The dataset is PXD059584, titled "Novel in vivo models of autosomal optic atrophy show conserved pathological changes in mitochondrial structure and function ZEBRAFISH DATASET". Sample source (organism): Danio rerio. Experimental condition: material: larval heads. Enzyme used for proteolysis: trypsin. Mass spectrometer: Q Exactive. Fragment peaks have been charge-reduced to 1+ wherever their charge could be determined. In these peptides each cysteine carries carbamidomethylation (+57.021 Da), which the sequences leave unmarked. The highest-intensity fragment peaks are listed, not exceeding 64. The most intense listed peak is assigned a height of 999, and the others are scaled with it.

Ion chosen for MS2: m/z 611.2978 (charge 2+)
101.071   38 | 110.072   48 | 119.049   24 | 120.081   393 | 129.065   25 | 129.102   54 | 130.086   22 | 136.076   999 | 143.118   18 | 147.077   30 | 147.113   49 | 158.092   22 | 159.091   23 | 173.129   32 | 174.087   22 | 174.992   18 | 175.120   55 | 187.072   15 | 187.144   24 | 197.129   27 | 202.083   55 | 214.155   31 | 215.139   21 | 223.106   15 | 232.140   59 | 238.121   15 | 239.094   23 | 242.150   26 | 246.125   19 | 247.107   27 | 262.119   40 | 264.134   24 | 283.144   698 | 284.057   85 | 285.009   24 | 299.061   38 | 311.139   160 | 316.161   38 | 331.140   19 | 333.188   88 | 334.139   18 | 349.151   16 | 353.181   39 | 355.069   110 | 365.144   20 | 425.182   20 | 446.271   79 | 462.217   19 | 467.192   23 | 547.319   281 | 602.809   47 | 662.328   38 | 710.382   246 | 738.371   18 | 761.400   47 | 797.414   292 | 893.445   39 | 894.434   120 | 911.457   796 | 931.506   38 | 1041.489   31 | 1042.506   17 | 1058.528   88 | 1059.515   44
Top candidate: YFNSYTITGR
Est. probability: 99%
Modified residues: none
Chemical formula: C56H80N14O17
Bond coverage: 9 of 9
Measured neutral mass: 1220.581 Da
Order not fixed by the main ion series: none
What each peak is:
175.120: y1
232.140: y2
333.188: y3
446.271: y4
547.319: y5
710.382: y6
797.414: y7
911.457: y8
1058.528: y9
311.139: b2
425.182: b3
158.092: y1-NH3
316.161: y3-NH3
893.445: y8-H2O
894.434: y8-NH3
283.144: a2
174.087: internal NS-CO
187.144: internal TI-CO
197.129: internal TI-H2O
202.083: internal NS
215.139: internal TI
262.119: internal FN
331.140: internal FNS-H2O
349.151: internal FNS
365.144: internal NSY
120.081: imm(F)
136.076: imm(Y)